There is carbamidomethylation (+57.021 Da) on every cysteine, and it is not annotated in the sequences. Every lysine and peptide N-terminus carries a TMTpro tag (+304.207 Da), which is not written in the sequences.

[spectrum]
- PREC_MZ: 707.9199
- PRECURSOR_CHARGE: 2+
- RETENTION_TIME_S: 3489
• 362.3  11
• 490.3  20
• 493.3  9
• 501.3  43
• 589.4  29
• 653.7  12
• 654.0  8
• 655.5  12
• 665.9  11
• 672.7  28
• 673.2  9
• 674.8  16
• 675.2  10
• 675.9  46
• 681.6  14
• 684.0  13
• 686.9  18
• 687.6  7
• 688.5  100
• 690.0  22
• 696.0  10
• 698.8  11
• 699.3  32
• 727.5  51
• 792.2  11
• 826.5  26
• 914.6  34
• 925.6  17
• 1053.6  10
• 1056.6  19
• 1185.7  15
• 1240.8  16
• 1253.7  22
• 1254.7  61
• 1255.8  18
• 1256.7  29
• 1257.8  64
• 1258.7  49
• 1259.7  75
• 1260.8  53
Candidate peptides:
1. GQVVPEAAIAR - very strong, 99%
Monoisotopic mass: 1413.8265 Da | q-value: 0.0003 | Taxon: Streptomyces formicae | Stretches of unproven order: P5-E6, I9-A10
Interpreted peaks:
* 362.3 = b1
* 490.3 = b2
* 501.3 = y5
* 589.4 = b3
* 688.5 = b4
* 699.3 = precursor-18^2
* 727.5 = y7
* 826.5 = y8
* 914.6 = b6
* 925.6 = y9
* 1053.6 = y10
* 1056.6 = b8
* 1240.8 = b10

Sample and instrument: The analysed material came from Streptomyces formicae. Experimental condition: material: whole-cell biomass; medium: SFM agar; time: 5 days growth. The proteins underwent trypsin digestion. Mass spectrometer: Orbitrap Eclipse. Fragmentation method: CID. Fragment m/z values are accurate only to about 0.5.